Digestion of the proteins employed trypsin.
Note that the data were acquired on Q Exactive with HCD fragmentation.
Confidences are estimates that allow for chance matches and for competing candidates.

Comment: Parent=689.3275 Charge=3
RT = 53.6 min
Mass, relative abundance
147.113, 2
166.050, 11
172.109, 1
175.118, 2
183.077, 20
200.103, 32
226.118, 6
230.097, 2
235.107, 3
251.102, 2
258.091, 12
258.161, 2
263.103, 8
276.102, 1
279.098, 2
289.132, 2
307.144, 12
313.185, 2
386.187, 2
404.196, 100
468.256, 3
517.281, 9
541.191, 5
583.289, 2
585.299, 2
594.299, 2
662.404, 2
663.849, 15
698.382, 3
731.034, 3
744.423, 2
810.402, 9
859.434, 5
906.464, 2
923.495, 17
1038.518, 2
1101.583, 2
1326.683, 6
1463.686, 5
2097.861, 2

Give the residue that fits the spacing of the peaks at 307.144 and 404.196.
The residue matching the gap of 97.052 is proline (P), residue mass 97.053.

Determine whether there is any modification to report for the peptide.
Yes, the following: a diglycine remnant of ubiquitin on K9 and carbamidomethylation on C15.

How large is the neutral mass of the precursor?
By the relation M = (m/z − 1.00728) × 3, M is 2064.961 Da.

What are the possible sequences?
AQFDYDPQK(+114.04)DNLIPC(+57.02)K (confidence 99%)

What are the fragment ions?
y(3) 404.196 | b(2) 200.103 | b(2)-NH3 183.077 | y(10)^2 663.849 | int PC(+57.02) 258.091 | y(2) 307.144 | y(4) 517.281 | int FD 263.103 | y(10) 1326.683 | int PQ 226.118 | y(7) 859.434 | int FDYD 541.191 | int FD-CO 235.107 | int PQK(+114.04) 468.256 | int DY-CO 251.102 | y(1) 147.113 | int PC(+57.02)-CO 230.097 | y(3)-H2O 386.187 | int DY 279.098 | int K(+114.04)DNL 585.299 | y(2)-H2O 289.132 | a(2) 172.109

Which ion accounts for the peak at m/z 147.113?
m/z 147.113 is identified as y(1), representing the last residue (K), charge 1+.

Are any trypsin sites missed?
There are none.

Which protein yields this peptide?
55 kDa erythrocyte membrane protein (Mpp1, P70290), residues 165 to 180.

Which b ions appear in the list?
b2.